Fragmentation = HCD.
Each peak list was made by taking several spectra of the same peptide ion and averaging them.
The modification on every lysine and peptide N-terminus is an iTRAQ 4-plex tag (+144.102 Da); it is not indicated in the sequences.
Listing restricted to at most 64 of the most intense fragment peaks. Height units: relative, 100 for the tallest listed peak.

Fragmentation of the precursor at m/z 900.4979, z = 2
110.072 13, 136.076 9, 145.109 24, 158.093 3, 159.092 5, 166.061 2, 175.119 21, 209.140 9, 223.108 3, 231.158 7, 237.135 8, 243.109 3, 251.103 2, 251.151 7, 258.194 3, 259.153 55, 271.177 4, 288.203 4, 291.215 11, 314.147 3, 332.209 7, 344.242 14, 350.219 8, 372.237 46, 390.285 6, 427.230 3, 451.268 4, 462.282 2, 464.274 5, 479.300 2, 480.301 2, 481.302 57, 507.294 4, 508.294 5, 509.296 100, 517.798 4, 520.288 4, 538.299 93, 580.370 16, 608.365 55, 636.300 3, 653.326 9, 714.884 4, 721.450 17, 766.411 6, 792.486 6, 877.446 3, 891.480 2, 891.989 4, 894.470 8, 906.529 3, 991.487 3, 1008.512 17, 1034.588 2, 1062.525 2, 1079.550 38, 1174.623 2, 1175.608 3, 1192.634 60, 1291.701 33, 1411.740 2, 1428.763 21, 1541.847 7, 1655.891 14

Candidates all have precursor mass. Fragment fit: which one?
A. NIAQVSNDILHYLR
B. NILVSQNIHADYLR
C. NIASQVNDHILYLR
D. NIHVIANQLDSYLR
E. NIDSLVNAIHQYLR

D, that is, NIHVIANQLDSYLR.

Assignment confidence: 0.99
What each peak is: y1 at 175.119 | y2 at 288.203 | y3 at 451.268 | y4 at 538.299 | y5 at 653.326 | y6 at 766.411 | y7 at 894.470 | y8 at 1008.512 | y9 at 1079.550 | y10 at 1192.634 | y11 at 1291.701 | y12 at 1428.763 | y12^2 at 714.884 | y13 at 1541.847 | b1 at 259.153 | b2 at 372.237 | b3 at 509.296 | b4 at 608.365 | b5 at 721.450 | b6 at 792.486 | b7 at 906.529 | b8 at 1034.588 | b8^2 at 517.798 | y1-17 at 158.093 | y2-17 at 271.177 | y4-18 at 520.288 | y5-17 at 636.300 | y7-17 at 877.446 | y8-17 at 991.487 | y9-17 at 1062.525 | y10-18 at 1174.623 | y10-17 at 1175.608 | y12-17 at 1411.740 | a1 at 231.158 | a2 at 344.242 | a3 at 481.302 | a4 at 580.370 | p-17^2 at 891.989 | int. HV-28 at 209.140 | int. SY-28 at 223.108 | int. HV at 237.135 | int. NQ at 243.109 | int. SY at 251.103 | int. IH at 251.151 | int. ANQ at 314.147 | int. IHV at 350.219 | int. IANQ at 427.230 | imm. H at 110.072 | imm. Y at 136.076 | whole tag at 145.109